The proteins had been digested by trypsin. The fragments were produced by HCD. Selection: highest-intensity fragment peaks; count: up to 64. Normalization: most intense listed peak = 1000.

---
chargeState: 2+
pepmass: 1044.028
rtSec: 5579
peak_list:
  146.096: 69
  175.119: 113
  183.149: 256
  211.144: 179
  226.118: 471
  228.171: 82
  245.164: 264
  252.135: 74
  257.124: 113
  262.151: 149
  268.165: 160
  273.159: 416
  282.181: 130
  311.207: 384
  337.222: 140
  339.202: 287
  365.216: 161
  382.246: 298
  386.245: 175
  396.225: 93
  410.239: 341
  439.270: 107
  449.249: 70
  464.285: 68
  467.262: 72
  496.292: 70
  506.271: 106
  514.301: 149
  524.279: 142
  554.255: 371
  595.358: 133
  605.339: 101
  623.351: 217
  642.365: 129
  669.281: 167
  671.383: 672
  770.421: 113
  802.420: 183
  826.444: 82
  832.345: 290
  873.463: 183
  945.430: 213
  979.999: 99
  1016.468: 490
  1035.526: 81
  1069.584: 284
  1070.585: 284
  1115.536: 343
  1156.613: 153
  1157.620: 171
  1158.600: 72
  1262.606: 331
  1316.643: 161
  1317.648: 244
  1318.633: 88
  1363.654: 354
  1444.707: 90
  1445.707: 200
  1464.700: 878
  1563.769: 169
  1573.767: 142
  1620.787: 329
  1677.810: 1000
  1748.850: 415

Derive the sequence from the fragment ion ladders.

The precursor ion at m/z 1044.028 carries charge 2+, so its neutral mass is 2086.041 Da.

y ladder, read from the C-terminal end, beginning with water plus a proton (19.018):
y1 175.119: +156.101 = R
y2 262.151: +87.032 = S
y4 554.255: +292.104 = a gap that could be E + Y
y5 669.281: +115.026 = D
y6 832.345: +163.064 = Y
y7 945.430: +113.085 = L/I
y8 1016.468: +71.038 = A
y9 1115.536: +99.068 = V
y10 1262.606: +147.070 = F
y11 1363.654: +101.048 = T
y12 1464.700: +101.046 = T
y13 1563.769: +99.069 = V
y14 1620.787: +57.018 = G
y15 1677.810: +57.023 = G
y16 1748.850: +71.040 = A
Intact peptide (MH+) less the final y ion: 338.20 = a stretch of undetermined residues

The b ions, taken from the N-terminus, build up from a proton (1.007):
b 226.118: +225.111 = a gap that could be P + Q
b 339.202: +113.084 = L/I
b 410.239: +71.037 = A
b 467.262: +57.023 = G
b 524.279: +57.017 = G
b 623.351: +99.072 = V

These singly charged ions give only part of the sequence: <gap 225.111>LAGGVTTFVALYD<gap 292.104>SR. L = Leu or Ile.

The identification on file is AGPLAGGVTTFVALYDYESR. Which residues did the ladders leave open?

AGP accounts for the 225.111 gap (calc. 225.111).
YE accounts for the 292.104 gap (calc. 292.106).
Its calculated mass is 2086.037 Da, and the precursor gives 2086.041.

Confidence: 0.99
What each peak is:
| m/z | ion |
|---|---|
| 1677.810 | y15+ |
| 1464.700 | y12+ |
| 1016.468 | y8+ |
| 226.118 | b3+ |
| 1748.850 | y16+ |
| 311.207 | a4+ |
| 554.255 | y4+ |
| 1363.654 | y11+ |
| 1115.536 | y9+ |
| 410.239 | b5+ |
| 1262.606 | y10+ |
| 1620.787 | y14+ |
| 382.246 | a5+ |
| 832.345 | y6+ |
| 339.202 | b4+ |
| 183.149 | internal PL-CO |
| 623.351 | b8+ |
| 945.430 | y7+ |
| 211.144 | internal PL |
| 1563.769 | y13+ |
| 669.281 | y5+ |
| 268.165 | internal GPL |
| 262.151 | y2+ |
| 524.279 | b7+ |
| 595.358 | a8+ |
| 282.181 | internal PLA |
| 175.119 | y1+ |
| 439.270 | a6+ |
| 506.271 | b7-H2O+ |
| 605.339 | b8-H2O+ |
| 979.999 | y18++ |
| 396.225 | internal PLAGG |
| 467.262 | b6+ |
| 449.249 | b6-H2O+ |